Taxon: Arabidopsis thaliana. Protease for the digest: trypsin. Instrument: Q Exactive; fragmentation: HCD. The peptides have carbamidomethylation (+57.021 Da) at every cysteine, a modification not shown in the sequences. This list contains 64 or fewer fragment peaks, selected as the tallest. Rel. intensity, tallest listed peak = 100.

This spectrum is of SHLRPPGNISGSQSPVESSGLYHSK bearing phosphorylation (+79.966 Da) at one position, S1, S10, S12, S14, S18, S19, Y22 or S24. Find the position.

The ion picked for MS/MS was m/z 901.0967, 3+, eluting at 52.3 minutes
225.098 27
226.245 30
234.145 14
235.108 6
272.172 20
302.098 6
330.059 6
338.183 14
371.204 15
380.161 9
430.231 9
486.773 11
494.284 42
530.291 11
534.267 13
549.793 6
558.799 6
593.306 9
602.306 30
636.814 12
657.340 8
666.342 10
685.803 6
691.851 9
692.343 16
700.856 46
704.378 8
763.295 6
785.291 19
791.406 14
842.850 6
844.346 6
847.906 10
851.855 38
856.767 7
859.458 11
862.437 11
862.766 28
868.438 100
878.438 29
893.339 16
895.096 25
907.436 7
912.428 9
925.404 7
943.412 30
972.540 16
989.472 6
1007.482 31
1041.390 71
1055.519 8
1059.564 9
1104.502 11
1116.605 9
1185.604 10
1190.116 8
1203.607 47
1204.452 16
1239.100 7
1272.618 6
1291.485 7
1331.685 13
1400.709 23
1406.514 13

S14 is the modified position, so the peptide reads SHLRPPGNISGSQS(+79.97)PVESSGLYHSK. b13++ at 666.342, y12++ at 685.803 and b13 at 1331.685 can be matched with the modification on S14, but not with it on S12. What is seen for b10++ at 530.291, b13++ at 666.342 and b13 at 1331.685 fits S14 and does not fit S10. For b16++ at 847.906, y8 at 878.438 and y9 at 1007.482, S14 gives a match and placement on S18 gives none.

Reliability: 0.90
Not ruled out: SHLRPPGNISGS(+79.97)QSPVESSGLYHSK (prob. 0.05)
Assignments for the first candidate:
y2	234.145
y3	371.204
y4	534.267
y6	704.378
y7	791.406
y8	878.438
y9	1007.482
y12++	685.803
y21++	1104.502
y23++	1239.100
b2	225.098
b3	338.183
b4	494.284
b8	859.458
b8++	430.231
b9	972.540
b9++	486.773
b10	1059.564
b10++	530.291
b11++	558.799
b13	1331.685
b13++	666.342
b16++	847.906
b17++	912.428
y9-H2O	989.472
y12-H3PO4	1272.618
y12-H3PO4++	636.814
y21-H3PO4++	1055.519
y23-H3PO4++	1190.116
b11-H2O++	549.793
b12-H2O	1185.604
b12-H2O++	593.306
b13-H2O++	657.340
b14-H3PO4	1400.709
b14-H3PO4++	700.856
p-H3PO4+++	868.438
p-H2O+++	895.096